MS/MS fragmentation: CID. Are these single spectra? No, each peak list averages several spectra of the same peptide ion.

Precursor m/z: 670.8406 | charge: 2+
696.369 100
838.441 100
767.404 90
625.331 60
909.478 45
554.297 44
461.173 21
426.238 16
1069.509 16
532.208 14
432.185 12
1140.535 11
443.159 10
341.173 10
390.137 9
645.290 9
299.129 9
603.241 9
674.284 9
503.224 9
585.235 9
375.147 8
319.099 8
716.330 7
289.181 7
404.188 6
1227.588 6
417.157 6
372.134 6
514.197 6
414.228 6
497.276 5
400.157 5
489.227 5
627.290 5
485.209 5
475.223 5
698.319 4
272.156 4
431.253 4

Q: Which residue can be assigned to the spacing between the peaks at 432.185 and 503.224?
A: It works out to 71.039, which fits alanine (A) (residue mass 71.037).

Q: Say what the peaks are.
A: 272.16 b3 | 319.10 internal SAC[Carbamidomethyl] | 390.14 internal SAC[Carbamidomethyl]A | 404.19 a4 | 426.24 y4 | 432.19 b4 | 475.22 a5 | 485.21 b5-H2O | 497.28 y5 | 503.22 b5 | 554.30 y6 | 625.33 y7 | 627.29 b7-H2O | 645.29 b7 | 696.37 y8 | 698.32 b8-H2O | 716.33 b8 | 767.40 y9 | 838.44 y10 | 909.48 y11 | 1140.54 y13

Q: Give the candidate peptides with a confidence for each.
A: ISAC[Carbamidomethyl]AAAAAGAPGPR, very high

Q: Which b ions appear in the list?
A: b3, b4, b5, b7 and b8.